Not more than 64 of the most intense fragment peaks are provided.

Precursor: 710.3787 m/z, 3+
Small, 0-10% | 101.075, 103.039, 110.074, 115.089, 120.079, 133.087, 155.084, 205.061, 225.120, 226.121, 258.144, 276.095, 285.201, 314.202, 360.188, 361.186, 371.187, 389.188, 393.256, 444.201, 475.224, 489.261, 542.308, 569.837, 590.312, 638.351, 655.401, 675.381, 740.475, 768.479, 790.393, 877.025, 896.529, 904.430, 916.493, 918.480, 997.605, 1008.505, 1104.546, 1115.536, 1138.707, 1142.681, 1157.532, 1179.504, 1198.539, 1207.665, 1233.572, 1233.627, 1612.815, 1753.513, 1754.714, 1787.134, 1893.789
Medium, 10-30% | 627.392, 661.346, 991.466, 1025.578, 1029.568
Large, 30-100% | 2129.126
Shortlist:
1. KREQILQELSNEATAAAEK (99%)
Mods: none | Formula: C89H153N27O33 | Theoretical neutral mass: 2128.1124 Da | Error: +0.9 ppm | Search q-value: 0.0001 | Residues the ladder does not order: K1-R2, E3-Q4, A15-K19
Assignments: 2129.126: p, 991.466: y10, 627.392: a5, 1025.578: b8, 661.346: y7, 489.261: y5, 904.430: y9, 768.479: b6, 896.529: b7, 790.393: y8, 542.308: b4, 918.480: b17-H2O++, 1233.572: y12, 569.837: b9++, 590.312: y6, 638.351: b5-NH3, 655.401: b5, 740.475: a6, 1207.665: b10-H2O, 258.144: y2-H2O, 285.201: b2, 444.201: y9-NH3++, 1104.546: y11

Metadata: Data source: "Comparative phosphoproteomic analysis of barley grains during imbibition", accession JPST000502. Sample details: organism: Hordeum vulgare; strain: Golden Promise; material: embryo; extract: phosphopeptide enrichment (HAMMOC, titania). Cleavage enzyme: trypsin. Spectrometer: TripleTOF 5600.